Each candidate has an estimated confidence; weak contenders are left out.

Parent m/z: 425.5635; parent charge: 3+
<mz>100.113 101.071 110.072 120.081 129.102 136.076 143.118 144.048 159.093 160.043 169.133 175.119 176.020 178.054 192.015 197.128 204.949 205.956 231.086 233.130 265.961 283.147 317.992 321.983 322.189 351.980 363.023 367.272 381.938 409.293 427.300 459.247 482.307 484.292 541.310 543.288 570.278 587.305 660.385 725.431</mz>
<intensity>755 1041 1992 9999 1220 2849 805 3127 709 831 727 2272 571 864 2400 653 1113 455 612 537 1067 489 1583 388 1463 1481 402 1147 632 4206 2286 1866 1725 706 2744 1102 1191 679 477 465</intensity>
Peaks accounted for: 101.071 = Imm-Q | 110.072 = Imm-H | 120.081 = Imm-F | 175.119 = y1 | 322.189 = y2 | 459.247 = y3 | 484.292 = b4 | 541.310 = b5 | 570.278 = y4-NH3 | 587.305 = y4
Potential peptides:
- RIVDGFQHFR: 0.99
Monoisotopic mass: 1273.6680 Da
Matched intensity: 40%
Cleavages seen: 6 of 9
Measured neutral mass: 1273.669 Da
Order taken from the database: R1-D4

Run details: Proteins were digested with trypsin. The experiment used Orbitrap Fusion as its mass spectrometer. Note that fragments of known charge are reported as if singly charged.